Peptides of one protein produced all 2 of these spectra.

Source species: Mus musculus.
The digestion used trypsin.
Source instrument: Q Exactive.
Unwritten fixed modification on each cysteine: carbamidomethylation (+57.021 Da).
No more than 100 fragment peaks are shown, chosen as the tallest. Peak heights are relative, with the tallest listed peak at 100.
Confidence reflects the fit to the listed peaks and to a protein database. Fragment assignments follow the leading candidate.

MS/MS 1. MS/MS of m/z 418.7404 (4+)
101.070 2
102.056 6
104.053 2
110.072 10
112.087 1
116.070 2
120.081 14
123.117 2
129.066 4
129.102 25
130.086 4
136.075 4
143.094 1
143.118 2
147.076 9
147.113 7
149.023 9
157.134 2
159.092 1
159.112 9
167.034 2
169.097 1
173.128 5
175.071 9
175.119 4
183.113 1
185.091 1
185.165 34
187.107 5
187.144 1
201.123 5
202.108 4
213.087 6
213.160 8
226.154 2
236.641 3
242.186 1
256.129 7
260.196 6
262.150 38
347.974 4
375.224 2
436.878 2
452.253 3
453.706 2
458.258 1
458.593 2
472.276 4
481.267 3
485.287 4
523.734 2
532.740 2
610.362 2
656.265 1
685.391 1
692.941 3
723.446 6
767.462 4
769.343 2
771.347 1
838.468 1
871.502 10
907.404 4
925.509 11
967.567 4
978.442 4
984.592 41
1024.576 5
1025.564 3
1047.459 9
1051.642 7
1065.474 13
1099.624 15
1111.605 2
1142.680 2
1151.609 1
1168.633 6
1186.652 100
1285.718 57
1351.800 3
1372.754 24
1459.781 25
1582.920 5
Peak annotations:
175.119	y(1) +R
262.150	y(2) +S
871.502	y(7)
984.592	y(8) +L
1099.624	y(9) +D
1186.652	y(10) +S
1285.718	y(11) +V
1372.754	y(12) +S
458.258	y(12)^3
1459.781	y(13) +S
213.160	b(2) +LV
967.567	y(8)-NH3
1168.633	y(10)-H2O
185.165	a(2)
147.076	SS-CO internal
159.112	VS-CO internal
169.097	VS-H2O internal
175.071	SS internal
187.107	VS internal
226.154	PK internal
610.362	PKRLD internal
112.087	immonium R-NH3
Top candidate: LVSSVSDLPKRLDSR (prob. 99%)

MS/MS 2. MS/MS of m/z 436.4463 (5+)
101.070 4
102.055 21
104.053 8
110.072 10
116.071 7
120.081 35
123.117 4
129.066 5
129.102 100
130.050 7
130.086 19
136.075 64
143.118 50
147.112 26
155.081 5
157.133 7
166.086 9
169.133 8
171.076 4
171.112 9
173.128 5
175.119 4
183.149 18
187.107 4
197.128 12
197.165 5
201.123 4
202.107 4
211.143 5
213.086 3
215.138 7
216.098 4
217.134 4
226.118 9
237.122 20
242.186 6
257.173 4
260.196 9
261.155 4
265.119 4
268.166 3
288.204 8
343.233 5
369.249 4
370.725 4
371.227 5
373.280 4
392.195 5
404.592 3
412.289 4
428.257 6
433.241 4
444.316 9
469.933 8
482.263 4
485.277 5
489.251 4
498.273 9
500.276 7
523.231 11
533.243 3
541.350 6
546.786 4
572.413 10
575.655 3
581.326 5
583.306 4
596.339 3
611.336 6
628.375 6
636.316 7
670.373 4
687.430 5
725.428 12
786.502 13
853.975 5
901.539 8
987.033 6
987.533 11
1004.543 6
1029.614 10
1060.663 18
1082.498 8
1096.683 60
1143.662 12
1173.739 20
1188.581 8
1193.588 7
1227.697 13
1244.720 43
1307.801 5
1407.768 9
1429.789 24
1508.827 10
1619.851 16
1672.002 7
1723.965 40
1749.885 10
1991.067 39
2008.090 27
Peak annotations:
147.112	y(1) +K
260.196	y(2) +L
373.280	y(3) +L
444.316	y(4) +A
572.413	y(5) +K
687.430	y(6) +D
786.502	y(7) +V
901.539	y(8) +D
1029.614	y(9) +K
1143.662	y(10) +N
1244.720	y(11) +T
1407.768	y(12) +Y
469.933	y(12)^3
1508.827	y(13) +T
2008.090	y(17)
1004.543	y(17)^2
171.112	b(2) +GL
412.289	b(4) +KL
670.373	b(6) +EE
129.102	y(1)-H2O
130.086	y(1)-NH3
242.186	y(2)-H2O
1227.697	y(11)-NH3
1619.851	y(14)-H2O
1749.885	y(15)-NH3
1991.067	y(17)-NH3
143.118	a(2)
371.227	KLE internal
102.055	immonium E
136.075	immonium Y
Top candidate: GLKLEETYTNKDVDKALLK (prob. 99%)

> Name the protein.
Hydroxymethylglutaryl-CoA synthase, mitochondrial (Hmgcs2, P54869).

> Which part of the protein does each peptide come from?
GLKLEETYTNKDVDKALLK (340-358), LVSSVSDLPKRLDSR (438-452).

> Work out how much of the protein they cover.
34 of its 508 residues (7%).